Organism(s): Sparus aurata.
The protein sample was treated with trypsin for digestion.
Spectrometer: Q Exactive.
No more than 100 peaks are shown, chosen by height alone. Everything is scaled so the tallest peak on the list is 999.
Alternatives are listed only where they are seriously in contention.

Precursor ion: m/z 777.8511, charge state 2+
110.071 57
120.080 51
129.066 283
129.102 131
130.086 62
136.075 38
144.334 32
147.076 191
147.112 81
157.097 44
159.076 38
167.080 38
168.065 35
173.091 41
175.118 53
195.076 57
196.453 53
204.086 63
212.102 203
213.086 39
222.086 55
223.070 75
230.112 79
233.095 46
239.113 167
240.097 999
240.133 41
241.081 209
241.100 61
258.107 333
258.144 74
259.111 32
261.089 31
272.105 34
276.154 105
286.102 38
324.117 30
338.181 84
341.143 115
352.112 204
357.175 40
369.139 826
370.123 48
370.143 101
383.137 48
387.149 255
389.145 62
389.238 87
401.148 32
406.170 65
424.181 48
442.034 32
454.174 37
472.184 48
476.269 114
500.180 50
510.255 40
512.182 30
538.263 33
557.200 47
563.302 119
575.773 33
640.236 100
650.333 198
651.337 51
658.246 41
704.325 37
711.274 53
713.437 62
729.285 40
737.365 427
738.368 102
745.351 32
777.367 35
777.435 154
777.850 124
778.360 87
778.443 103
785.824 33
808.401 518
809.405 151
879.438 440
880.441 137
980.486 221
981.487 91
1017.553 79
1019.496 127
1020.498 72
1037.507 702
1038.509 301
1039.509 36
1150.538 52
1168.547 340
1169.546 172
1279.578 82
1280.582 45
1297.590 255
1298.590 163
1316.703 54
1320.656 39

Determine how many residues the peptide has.
Its length is 15 residues.

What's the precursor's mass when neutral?
Taking the proton mass 1.00728 off the m/z and then multiplying by 2 gives 1553.688 Da.

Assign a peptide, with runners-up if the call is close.
- EQEMGTAASSSSLEK | 0.99

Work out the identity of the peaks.
129.102: y1-H2O | 130.086: y1-NH3 | 147.112: y1 | 159.076: internal GT | 173.091: internal TA | 230.112: a2 | 233.095: internal EM-CO | 240.097: b2-H2O | 241.081: b2-NH3 | 241.100: b2-H2O M+1 | 258.107: b2 | 258.144: y2-H2O | 259.111: b2 M+1 | 261.089: internal EM | 276.154: y2 | 369.139: b3-H2O | 370.123: b3-NH3 | 370.143: b3-H2O M+1 | 387.149: b3 | 389.145: internal QEM | 389.238: y3 | 476.269: y4 | 500.180: b4-H2O | 510.255: y11-H2O++ | 557.200: b5-H2O | 563.302: y5 | 575.773: y12-H2O++ | 650.333: y6 | 651.337: y6 M+1 | 658.246: b6-H2O | 704.325: y14-H2O++ | 729.285: b7-H2O | 737.365: y7 | 738.368: y7 M+1 | 777.850: precursor++ | 808.401: y8 | 809.405: y8 M+1 | 879.438: y9 | 880.441: y9 M+1 | 980.486: y10 | 981.487: y10 M+1 | 1019.496: y11-H2O | 1020.498: y11-H2O M+1 | 1037.507: y11 | 1038.509: y11 M+1 | 1039.509: y11 M+2 | 1150.538: y12-H2O | 1168.547: y12 | 1169.546: y12 M+1 | 1279.578: y13-H2O | 1280.582: y13-H2O M+1 | 1297.590: y13 | 1298.590: y13 M+1

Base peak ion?
m/z: 240.097 | Ion: b2-H2O | Description: the first 2 residues (EQ), charge 1+ after loss of water

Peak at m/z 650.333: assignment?
Peak at m/z 650.333, assigned y6: the last 6 residues (SSSLEK), charge 1+.

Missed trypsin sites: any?
No missed cleavages.

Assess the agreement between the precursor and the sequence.
The computed m/z is 777.8512; the error is therefore -0.2 ppm.